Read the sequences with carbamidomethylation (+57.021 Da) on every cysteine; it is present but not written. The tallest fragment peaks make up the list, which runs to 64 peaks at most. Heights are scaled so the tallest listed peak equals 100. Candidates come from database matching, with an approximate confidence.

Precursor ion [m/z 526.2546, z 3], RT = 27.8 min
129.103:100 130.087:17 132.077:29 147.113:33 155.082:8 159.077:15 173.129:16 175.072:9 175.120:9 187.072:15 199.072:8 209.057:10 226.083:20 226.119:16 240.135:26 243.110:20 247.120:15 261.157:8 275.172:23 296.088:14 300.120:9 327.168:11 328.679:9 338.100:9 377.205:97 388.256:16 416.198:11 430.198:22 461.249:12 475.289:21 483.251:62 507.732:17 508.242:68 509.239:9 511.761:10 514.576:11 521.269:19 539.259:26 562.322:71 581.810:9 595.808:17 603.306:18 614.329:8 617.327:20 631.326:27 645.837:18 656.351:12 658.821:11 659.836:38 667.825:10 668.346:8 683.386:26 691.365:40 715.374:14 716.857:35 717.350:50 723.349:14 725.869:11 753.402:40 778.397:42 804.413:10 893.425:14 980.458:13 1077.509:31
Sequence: NQEKPSN(deam)SESSLGAK (0.99)
PTMs: deamidation on N7
Calculated monoisotopic mass: 1575.7376 Da
Share of listed intensity explained: 38%
Source protein: Nuclear speckle splicing regulatory protein 1 (NSRP1, Q9H0G5)
Protein positions: 485-499
Species: Homo sapiens
Precursor neutral mass: 1575.742 Da
Order taken from the database: N1-Q2, G13-A14
Explained peaks:
  129.10 y1-H2O
  130.09 y1-NH3
  147.11 y1
  226.08 b2-NH3
  243.11 b2
  275.17 y3
  300.12 PSN(deam) internal
  388.26 y4
  475.29 y5
  539.26 y11++
  562.32 y6
  603.31 y12++
  658.82 y13-H2O++
  667.83 y13++
  691.37 y7
  723.35 y14-NH3++
  778.40 y8
  893.43 y9
  980.46 y10
  1077.51 y11

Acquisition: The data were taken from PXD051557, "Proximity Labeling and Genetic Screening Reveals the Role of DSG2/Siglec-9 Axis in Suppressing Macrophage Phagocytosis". organism=Homo sapiens. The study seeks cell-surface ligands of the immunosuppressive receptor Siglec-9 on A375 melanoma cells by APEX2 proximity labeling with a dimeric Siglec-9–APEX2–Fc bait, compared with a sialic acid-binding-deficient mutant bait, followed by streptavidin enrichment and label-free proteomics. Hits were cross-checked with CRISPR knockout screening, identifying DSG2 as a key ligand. Sample conditions: strain: A375 melanoma cell line; material: cells; extract: streptavidin enrichment of biotinylated proteins. Enzyme: trypsin. Tandem mass spectra were obtained on Q Exactive by means of HCD fragmentation.